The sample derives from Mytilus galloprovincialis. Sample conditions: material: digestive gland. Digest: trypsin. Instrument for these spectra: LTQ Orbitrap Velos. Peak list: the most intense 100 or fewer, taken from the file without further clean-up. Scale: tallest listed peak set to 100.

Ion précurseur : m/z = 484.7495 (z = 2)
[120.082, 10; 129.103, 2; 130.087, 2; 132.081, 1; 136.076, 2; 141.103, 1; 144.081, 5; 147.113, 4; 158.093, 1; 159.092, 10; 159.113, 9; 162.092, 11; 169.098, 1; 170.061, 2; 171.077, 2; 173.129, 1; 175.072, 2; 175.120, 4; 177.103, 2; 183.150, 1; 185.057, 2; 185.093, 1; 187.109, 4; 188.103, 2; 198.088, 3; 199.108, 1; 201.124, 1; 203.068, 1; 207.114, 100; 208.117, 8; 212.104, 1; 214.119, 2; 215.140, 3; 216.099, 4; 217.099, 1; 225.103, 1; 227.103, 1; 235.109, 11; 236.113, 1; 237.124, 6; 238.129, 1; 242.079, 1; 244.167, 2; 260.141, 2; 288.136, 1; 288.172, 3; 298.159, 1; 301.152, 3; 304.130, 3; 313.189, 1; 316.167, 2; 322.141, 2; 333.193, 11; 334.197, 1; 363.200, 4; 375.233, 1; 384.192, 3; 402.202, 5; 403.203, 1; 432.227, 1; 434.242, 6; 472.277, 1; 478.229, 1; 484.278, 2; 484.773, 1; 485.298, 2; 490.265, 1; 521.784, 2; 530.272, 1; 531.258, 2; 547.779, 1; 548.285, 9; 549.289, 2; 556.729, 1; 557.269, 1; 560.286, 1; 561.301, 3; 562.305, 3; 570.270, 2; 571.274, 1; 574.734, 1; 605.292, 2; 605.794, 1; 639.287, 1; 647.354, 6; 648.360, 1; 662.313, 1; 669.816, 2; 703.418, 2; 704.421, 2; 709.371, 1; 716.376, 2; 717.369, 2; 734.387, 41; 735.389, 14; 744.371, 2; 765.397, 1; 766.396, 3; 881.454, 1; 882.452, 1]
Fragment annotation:
y1	147.113
y2	333.193
y3	434.242
y4	548.285
y5	647.354
y6	734.387
y7	881.454
b2	235.109
b3	322.141
y1-H2O	129.103
y1-NH3	130.087
y2-NH3	316.167
y4-H2O	530.272
y4-NH3	531.258
y6-H2O	716.376
y7-H2O(2+)	432.227
b2-H2O	217.099
b3-H2O	304.130
a2	207.114
int. SV-CO	159.113
int. SV-H2O	169.098
int. SV	187.109
int. NT-CO	188.103
int. NT-H2O	198.088
int. VN	214.119
int. NT	216.099
int. TW-CO	260.141
int. TW	288.136
int. SVN	301.152
int. SVNT	402.202
imm F	120.082
imm W	159.092
a2 M+1	208.117
b2 M+1	236.113
y2 M+1	334.197
int. SVNT M+1	403.203
y4 M+1	549.289
y5 M+1	648.360
y6 M+1	735.389
y7 M+1	882.452
Potential peptides:
- SFSVNTWK	0.99
Precursor mass error: +8.4 ppm; Matched intensity: 72%; Backbone bonds with an ion: 7 of 7; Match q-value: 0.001; Observed mass: 967.484 Da